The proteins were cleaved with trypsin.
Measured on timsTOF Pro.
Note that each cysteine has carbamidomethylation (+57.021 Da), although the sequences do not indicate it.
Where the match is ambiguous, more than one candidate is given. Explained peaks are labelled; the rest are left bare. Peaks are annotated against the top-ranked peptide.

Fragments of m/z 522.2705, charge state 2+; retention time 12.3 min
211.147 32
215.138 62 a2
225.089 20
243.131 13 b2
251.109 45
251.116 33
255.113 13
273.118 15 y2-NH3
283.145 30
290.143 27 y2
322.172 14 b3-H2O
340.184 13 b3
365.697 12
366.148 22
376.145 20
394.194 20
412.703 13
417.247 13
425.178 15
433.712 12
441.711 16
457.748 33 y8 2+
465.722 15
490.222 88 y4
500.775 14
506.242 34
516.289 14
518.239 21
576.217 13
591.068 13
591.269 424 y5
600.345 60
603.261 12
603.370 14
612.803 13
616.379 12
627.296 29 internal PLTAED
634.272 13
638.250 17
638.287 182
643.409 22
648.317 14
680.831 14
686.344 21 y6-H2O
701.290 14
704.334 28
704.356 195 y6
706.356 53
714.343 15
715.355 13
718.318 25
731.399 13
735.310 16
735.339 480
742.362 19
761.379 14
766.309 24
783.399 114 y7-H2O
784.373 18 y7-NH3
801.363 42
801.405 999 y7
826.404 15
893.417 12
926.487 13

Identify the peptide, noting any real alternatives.
EIPLTAEDR
Chance of being right: 0.99
Other candidates: none

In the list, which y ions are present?
y2, y4, y5, y6, y7 and y8.